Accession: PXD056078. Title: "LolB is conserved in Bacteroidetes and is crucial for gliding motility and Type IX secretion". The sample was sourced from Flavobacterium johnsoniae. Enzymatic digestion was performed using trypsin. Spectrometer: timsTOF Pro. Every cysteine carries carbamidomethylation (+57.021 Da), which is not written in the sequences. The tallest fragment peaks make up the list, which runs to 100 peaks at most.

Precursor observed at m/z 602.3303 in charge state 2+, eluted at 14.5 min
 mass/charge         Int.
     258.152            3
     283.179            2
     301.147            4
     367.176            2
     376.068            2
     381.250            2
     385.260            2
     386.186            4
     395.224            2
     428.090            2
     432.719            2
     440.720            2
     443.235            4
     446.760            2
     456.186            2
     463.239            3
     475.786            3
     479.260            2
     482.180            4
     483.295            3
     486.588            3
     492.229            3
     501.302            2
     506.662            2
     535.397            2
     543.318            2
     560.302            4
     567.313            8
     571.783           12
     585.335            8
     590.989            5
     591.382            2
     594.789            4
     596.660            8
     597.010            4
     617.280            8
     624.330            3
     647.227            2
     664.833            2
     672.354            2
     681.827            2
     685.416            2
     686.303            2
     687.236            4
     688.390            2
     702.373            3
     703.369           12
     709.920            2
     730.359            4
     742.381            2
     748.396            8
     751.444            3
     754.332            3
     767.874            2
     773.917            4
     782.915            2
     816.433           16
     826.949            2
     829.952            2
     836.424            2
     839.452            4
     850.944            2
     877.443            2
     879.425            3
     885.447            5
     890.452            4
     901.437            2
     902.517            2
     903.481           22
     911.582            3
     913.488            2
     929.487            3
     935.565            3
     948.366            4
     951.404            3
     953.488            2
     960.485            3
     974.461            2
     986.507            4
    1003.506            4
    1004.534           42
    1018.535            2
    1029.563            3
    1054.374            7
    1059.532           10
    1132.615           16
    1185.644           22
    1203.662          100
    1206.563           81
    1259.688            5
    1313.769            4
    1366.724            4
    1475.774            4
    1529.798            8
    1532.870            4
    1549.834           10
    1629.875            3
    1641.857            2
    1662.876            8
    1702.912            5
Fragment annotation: {"283.18": "b(3)-18", "443.24": "y(8)-18^2", "483.30": "b(5)-18", "501.30": "b(5)", "703.37": "y(6)", "816.43": "y(7)", "903.48": "y(8)", "929.49": "b(9)", "986.51": "y(9)-18", "1004.53": "y(9)", "1132.62": "y(10)", "1203.66": "parent"}
Proposed peptide: AKTSLEEGIQK
Reliability: firm, 99%
Modifications: none; Formula: C51H90N14O19; Matched intensity: 36%; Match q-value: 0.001; Protein: GDP-L-fucose synthase (fcl, A5FN44); Protein positions: 289-299; Precursor neutral mass: 1202.646 Da; Order not fixed by the main ion series: E6-I9, Q10-K11